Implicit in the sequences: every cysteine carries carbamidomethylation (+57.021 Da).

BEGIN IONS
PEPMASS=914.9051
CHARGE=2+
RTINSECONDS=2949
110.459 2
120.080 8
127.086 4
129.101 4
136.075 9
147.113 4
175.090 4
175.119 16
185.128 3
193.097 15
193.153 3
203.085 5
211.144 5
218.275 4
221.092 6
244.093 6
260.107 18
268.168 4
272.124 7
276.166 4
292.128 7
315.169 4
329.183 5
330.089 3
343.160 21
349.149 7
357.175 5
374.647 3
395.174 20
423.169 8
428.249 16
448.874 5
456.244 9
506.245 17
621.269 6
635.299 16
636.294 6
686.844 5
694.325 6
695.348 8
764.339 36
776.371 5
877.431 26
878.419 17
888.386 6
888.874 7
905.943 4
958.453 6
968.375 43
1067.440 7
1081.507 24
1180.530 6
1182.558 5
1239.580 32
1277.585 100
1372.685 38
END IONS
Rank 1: AMGYQPLVTMDDAMER with an M+1 precursor, 0.90
Elemental formula: C76H122N20O26S3 | Source protein: Sterol-4-alpha-carboxylate 3-dehydrogenase, decarboxylating (NSDHL, Q15738) | Protein's organism: Homo sapiens | Observed mass: 1827.796 Da (M+1 peak) | Order not fixed by the main ion series: A1-M2, T9-D11, A13-E15
Peak assignments: 136.08 = immonium Y, 175.09 = a2, 175.12 = y1, 203.09 = b2, 260.11 = b3, 349.15 = internal GYQ, 395.17 = a4, 423.17 = b4, 506.25 = y4, 621.27 = y5, 694.33 = y12-H2O++, 968.38 = y8, 1067.44 = y9, 1180.53 = y10, 1277.59 = y11

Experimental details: The biological material was derived from Homo sapiens. Cleaved with trypsin. The fragments were produced by HCD.